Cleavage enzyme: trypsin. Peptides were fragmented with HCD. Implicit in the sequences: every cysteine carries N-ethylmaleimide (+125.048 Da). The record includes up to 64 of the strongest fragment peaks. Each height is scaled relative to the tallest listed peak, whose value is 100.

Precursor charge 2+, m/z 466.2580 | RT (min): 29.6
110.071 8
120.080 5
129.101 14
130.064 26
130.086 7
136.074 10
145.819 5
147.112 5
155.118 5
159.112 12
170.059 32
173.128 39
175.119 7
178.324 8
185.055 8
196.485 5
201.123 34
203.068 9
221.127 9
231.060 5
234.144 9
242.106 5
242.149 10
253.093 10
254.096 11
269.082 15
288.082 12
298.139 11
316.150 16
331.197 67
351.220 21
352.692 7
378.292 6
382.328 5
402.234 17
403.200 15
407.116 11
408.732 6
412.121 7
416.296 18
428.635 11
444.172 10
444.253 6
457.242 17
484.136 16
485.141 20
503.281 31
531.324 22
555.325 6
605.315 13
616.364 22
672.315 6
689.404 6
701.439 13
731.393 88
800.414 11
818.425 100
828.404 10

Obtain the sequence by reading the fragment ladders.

A precursor at m/z 466.2580 with charge 2+ means a neutral mass of 930.501 Da.

y series, read from the C-terminus, beginning at water plus a proton (19.018):
y1 147.112: +128.094 = K
y2 234.144: +87.032 = S
y3 331.197: +97.053 = P
y4 402.234: +71.037 = A
y5 503.281: +101.047 = T
y6 616.364: +113.083 = L/I
y7 731.393: +115.029 = D
y8 818.425: +87.032 = S
Gap from the last y ion to MH+: 113.08 = L/I

b series, read from the N-terminus, beginning at a proton (1.007):
b2 201.123: +200.116 = perhaps L/I + S, or T + V (order unknown)
b3 316.150: +115.027 = D

Matched to LSDLTAPSK, 930.502 Da calc. The ladders do not distinguish L from I.

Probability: 0.99
Peak assignments: y8 818.425 | y7 731.393 | y3 331.197 | a2 173.128 | b2 201.123 | y5 503.281 | y6 616.364 | y4 402.234 | b3 316.150 | y1-H2O 129.101 | b3-H2O 298.139 | y8-H2O 800.414 | y2 234.144 | internal SD 203.068 | internal SD-H2O 185.055 | y1-NH3 130.086 | y1 147.112